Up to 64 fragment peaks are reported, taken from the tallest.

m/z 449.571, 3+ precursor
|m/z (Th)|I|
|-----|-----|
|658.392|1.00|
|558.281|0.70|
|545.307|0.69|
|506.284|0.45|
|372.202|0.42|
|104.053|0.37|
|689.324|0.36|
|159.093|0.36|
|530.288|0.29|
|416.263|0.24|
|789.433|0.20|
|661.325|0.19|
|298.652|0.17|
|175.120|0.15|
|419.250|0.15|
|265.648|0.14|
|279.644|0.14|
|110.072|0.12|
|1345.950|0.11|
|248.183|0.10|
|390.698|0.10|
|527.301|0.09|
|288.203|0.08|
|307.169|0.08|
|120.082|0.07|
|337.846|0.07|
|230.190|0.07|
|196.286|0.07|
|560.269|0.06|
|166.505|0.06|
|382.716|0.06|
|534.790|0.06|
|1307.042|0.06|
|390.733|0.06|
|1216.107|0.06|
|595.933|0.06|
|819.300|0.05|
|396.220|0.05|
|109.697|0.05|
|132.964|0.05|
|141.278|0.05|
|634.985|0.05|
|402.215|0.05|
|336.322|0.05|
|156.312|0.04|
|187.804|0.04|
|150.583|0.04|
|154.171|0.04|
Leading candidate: RSQWMLEQLR (high)
Modified residues: none
Monoisotopic mass: 1345.6925 Da
Bond coverage: 7 of 9
From protein: Syntaxin-binding protein 6 (Stxbp6, Q8R3T5)
Residues: 77-86
Peak identities: 658.392 (y5), 558.281 (b4), 545.307 (y4), 372.202 (b3), 104.053 (immonium M), 689.324 (b5), 159.093 (immonium W), 530.288 (a4), 416.263 (y3), 789.433 (y6), 661.325 (a5), 175.120 (y1), 279.644 (b4^2), 527.301 (y4-H2O), 288.203 (y2)

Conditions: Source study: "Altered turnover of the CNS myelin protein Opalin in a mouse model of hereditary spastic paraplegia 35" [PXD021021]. Organism: Mus musculus. Sample details: material: brain myelin; mixed conditions: wild type and FA2H knockout at 6, 13 and 17 months. Proteolysis was carried out with trypsin. Spectra were acquired on LTQ Orbitrap Velos. Fragment m/z values are singly charged equivalents where a charge could be assigned, and as recorded otherwise.